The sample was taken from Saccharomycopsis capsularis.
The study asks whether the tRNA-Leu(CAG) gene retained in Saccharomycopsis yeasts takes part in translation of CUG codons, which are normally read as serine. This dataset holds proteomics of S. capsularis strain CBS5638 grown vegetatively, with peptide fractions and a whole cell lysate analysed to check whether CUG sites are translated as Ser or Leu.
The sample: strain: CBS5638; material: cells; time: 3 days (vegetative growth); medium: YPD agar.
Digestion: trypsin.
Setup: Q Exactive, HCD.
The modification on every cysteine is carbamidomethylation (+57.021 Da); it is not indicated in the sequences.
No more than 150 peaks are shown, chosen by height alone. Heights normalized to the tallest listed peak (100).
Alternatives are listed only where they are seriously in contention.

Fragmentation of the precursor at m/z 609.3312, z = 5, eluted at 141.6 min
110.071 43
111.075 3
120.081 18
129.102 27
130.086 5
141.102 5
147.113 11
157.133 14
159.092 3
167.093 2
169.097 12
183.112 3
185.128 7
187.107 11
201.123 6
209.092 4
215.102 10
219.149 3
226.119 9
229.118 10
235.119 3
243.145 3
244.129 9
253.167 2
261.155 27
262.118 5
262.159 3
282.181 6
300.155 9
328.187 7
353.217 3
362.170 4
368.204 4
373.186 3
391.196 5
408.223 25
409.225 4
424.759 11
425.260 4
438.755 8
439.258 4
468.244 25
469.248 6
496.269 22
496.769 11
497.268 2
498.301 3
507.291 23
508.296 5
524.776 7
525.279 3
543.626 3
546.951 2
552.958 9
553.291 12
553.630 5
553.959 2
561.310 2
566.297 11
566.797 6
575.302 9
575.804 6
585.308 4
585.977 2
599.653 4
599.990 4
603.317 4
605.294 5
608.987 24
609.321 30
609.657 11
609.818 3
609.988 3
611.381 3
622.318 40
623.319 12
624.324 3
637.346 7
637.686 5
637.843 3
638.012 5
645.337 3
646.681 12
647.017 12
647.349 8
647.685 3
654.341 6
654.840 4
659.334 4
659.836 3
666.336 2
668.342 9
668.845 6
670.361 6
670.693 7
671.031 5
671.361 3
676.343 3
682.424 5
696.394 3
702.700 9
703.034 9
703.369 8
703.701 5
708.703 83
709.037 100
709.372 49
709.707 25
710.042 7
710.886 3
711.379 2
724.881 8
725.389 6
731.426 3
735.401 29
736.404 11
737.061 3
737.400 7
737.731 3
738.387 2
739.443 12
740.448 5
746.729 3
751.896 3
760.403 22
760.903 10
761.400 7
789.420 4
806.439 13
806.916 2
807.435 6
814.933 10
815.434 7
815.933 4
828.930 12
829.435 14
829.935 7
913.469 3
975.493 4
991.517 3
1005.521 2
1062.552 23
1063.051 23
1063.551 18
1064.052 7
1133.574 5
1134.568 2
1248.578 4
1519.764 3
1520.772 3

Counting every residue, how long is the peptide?
28 residues in total.

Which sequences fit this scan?
LREVLAGHDGTWIAHPAIADIALDVFNK
Conf.: 99%

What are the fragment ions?
ion	m/z
b20+++ 13C	709.037
b20+++	708.703
b20+++ 13C2	709.372
H immonium	110.071
y5	622.318
y6	735.401
y2	261.155
y1-H2O	129.102
b20+++ 13C3	709.707
y3	408.223
internal PAIAD	468.244
b20++ 13C	1063.051
b20++	1062.552
y4	507.291
b14++	760.403
b9++	496.269
F immonium	120.081
b20++ 13C2	1063.551
internal LA-CO	157.133
b15++ 13C	829.435
y7	806.439
y5 13C	623.319
b15++	828.930
y10++	553.291
internal PA	169.097
b18+++	646.681
b18+++ 13C	647.017
b7	739.443
y6 13C	736.404
y1	147.113
b11-H2O++	566.297
internal DV-CO	187.107
b9++ 13C	496.769
b14++ 13C	760.903
internal DV	215.102
internal EV	229.118
internal IAD	300.155
b15+++	552.958
y2-NH3	244.129
b12++	668.342
b11++	575.302
b13++	724.881
b8++	438.755
b18+++ 13C2	647.349
b15++ 13C2	829.935
b20++ 13C3	1064.052
internal LDV	328.187
b10++	524.776
b19+++ 13C	670.693
internal LA	185.128
b14++ 13C2	761.400
internal PAI	282.181
b11-H2O++ 13C	566.797
b19+++	670.361
b13++ 13C	725.389
internal EV-CO	201.123
b12++ 13C	668.845
b11++ 13C	575.804
y7 13C	807.435
internal PAIAD 13C	469.248
y1-NH3	130.086
y3-NH3	391.196
b6	682.424
b19+++ 13C2	671.031
internal FN	262.118
y4 13C	508.296
y5-NH3	605.294
internal PA-CO	141.102
b7 13C	740.448
y3 13C	409.225
internal DVF	362.170
y6++	368.204
y7-NH3	789.420
b16+++	585.308
b8++ 13C	439.258
b12-H2O++	659.334
b18+++ 13C3	647.685
y2 13C	262.159
b10++ 13C	525.279
y5 13C2	624.324
b14-NH3++	751.896
b12-H2O++ 13C	659.836
internal HP	235.119
internal PAIA	353.217
b4	498.301
y2-H2O	243.145
b5	611.381
H immonium 13C	111.075
b19+++ 13C3	671.361
W immonium	159.092
b9++ 13C2	497.268
b2-NH3	253.167

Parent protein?
Malate synthase (DASC09_033180, A0AAV5QMI8, Saccharomycopsis crataegensis), residues 363 to 390.

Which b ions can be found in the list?
b4, b5, b6, b7, b8, b9, b10, b11, b12, b13, b14, b15, b16, b18, b19 and b20.

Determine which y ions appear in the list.
y1, y2, y3, y4, y5, y6, y7 and y10.